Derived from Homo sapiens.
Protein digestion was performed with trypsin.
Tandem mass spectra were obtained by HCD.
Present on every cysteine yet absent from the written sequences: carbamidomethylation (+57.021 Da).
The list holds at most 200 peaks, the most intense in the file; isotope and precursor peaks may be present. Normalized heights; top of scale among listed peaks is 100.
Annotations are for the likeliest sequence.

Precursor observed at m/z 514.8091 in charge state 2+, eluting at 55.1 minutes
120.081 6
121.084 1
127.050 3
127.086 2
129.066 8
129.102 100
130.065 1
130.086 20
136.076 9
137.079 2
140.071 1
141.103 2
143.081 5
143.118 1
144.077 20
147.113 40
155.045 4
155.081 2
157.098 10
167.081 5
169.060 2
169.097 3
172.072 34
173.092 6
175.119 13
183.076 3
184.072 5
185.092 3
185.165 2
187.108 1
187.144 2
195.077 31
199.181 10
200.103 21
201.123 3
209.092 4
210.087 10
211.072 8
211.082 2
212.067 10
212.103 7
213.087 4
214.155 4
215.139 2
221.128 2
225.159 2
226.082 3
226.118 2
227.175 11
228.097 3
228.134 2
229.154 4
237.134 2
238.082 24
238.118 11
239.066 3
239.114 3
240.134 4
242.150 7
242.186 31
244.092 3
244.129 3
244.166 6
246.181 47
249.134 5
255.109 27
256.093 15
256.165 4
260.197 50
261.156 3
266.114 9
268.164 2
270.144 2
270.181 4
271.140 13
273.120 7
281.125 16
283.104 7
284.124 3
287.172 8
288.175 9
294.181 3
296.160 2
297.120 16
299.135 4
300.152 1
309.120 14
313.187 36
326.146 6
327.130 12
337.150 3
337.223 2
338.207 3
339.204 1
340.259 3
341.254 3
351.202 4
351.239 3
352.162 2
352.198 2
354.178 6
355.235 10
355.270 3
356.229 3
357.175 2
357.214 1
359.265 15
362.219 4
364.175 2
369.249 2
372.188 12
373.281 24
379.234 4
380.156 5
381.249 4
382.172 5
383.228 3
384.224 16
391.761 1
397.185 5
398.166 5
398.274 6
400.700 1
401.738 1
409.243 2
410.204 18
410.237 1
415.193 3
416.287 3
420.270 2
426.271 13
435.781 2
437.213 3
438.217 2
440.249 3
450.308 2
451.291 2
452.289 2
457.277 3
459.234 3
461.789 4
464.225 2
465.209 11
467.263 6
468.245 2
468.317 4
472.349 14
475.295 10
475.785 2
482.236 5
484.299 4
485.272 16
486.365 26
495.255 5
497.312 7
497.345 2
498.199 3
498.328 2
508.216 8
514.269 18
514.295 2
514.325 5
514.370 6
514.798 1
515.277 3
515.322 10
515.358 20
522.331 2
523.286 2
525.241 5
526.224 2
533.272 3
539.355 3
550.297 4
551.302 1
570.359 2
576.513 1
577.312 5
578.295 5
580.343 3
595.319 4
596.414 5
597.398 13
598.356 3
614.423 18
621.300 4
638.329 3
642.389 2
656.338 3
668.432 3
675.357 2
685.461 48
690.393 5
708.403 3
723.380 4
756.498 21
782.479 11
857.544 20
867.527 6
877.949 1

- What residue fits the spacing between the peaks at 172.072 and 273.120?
  Gap: 101.048 | Match: threonine (T) | Residue mass: 101.048

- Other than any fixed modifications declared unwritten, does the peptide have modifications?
  Yes. Modification entry: carbamylation on the N-terminus.

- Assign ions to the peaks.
  y1 +K = 147.113; y2 +L = 260.197; y3 +I = 373.281; y4 +L = 486.365; y5 +Q = 614.423; y6 +A = 685.461; y7 +A = 756.498; y8 +T = 857.544; b1 +(carb)-Q = 172.072; b2 +T = 273.120; b4 +AA = 415.193; b6 +QL = 656.338; y1-H2O = 129.102; y1-NH3 = 130.086; y2-H2O = 242.186; y3-H2O = 355.270; y5-NH3 = 597.398; y6-NH3 = 668.432; y8-H2O 2+ = 420.270; b2-H2O = 255.109; b2-NH3 = 256.093; b3-H2O = 326.146; b3-NH3 = 327.130; b4-H2O = 397.185; b4-NH3 = 398.166; b5-H2O = 525.241; b5-NH3 = 526.224; b6-H2O = 638.329; a1 = 144.077; internal-TAA-H2O = 226.118; internal-TAA = 244.129; internal-AAQ = 271.140; internal-AQL = 313.187; internal-LIL = 340.259; internal-QLI = 355.235; internal-TAAQ = 372.188; internal-AAQL = 384.224; internal-AQLI = 426.271; internal-QLIL = 468.317

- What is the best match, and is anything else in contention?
  (carb)-QTAAQLILK - 0.99